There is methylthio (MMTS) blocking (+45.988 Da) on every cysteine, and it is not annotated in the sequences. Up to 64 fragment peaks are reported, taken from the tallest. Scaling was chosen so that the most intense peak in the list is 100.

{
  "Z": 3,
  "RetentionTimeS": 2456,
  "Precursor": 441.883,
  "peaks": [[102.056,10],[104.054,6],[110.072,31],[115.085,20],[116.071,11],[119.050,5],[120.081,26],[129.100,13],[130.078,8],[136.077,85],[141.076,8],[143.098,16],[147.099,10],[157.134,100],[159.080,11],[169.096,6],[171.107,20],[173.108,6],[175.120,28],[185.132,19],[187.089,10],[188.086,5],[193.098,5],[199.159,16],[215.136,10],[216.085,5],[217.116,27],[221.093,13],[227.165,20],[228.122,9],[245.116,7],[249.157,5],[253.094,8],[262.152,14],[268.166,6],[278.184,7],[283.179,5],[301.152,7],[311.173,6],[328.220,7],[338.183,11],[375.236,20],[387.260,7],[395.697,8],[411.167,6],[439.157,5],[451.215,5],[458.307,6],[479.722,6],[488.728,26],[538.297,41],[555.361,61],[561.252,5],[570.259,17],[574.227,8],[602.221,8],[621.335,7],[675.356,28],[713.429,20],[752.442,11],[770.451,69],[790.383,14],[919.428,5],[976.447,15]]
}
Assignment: AIYGEDHYISR
Est. probability: 99%
Modified residues: none | Chemical formula: C59H86N16O19 | Explained intensity: 48% | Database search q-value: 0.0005 | Precursor neutral mass: 1322.627 Da | Order not shown by the fragments: A1-I2
Peaks accounted for:
| m/z | ion |
|---|---|
| 175.12 | y1 |
| 262.15 | y2 |
| 375.24 | y3 |
| 538.30 | y4 |
| 675.36 | y5 |
| 338.18 | y5^2 |
| 790.38 | y6 |
| 395.70 | y6^2 |
| 919.43 | y7 |
| 976.45 | y8 |
| 488.73 | y8^2 |
| 570.26 | y9^2 |
| 451.22 | y7-18^2 |
| 479.72 | y8-18^2 |
| 561.25 | y9-18^2 |
| 157.13 | a2 |
| 193.10 | int(YG-28) |
| 221.09 | int(YG) |
| 253.09 | int(DH) |
| 439.16 | int(GEDH) |
| 102.06 | Imm-E |
| 110.07 | Imm-H |
| 136.08 | Imm-Y |

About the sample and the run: Species sampled: Solanum tuberosum. Digestion enzyme: trypsin. Instrument used: Q Exactive.